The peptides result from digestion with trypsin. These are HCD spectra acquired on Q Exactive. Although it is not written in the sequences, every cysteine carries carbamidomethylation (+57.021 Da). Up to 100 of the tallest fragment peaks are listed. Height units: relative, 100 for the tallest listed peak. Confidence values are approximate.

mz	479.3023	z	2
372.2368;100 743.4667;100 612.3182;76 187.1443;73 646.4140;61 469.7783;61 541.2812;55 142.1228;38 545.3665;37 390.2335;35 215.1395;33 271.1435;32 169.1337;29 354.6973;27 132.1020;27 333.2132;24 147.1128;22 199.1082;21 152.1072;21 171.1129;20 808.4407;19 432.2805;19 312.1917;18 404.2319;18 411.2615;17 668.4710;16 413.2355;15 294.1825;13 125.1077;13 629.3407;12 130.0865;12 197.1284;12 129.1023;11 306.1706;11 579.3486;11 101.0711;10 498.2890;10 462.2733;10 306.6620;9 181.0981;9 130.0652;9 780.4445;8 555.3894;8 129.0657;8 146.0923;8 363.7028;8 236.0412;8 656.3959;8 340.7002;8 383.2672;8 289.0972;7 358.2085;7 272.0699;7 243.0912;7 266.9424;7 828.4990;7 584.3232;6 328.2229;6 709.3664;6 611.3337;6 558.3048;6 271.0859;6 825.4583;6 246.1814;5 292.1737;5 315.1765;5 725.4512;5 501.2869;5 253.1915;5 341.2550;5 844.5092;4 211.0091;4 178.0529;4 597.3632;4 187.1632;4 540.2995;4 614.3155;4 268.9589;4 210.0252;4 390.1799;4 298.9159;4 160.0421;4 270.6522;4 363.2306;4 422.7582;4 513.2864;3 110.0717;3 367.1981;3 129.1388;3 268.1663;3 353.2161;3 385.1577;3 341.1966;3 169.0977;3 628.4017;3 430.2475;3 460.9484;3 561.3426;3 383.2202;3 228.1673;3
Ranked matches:
1) LTPTLVSVK	very high, 99%
Modified residues: none
Molecular formula: C44H80N10O13
Calculated monoisotopic mass: 956.5906 Da
Error: -0.6 ppm
Peaks accounted for:
129.1023 → y1-H2O
130.0865 → y1-NH3
147.1128 → y1
187.1443 → a2
197.1284 → b2-H2O
215.1395 → b2
246.1814 → y2
294.1825 → b3-H2O
312.1917 → b3
333.2132 → y3
363.2306 → y7-H2O++
372.2368 → y7++
411.2615 → int PTLV
413.2355 → b4
422.7582 → y8++
432.2805 → y4
498.2890 → int PTLVS
545.3665 → y5
597.3632 → int PTLVSV
628.4017 → y6-H2O
646.4140 → y6
725.4512 → y7-H2O
743.4667 → y7
844.5092 → y8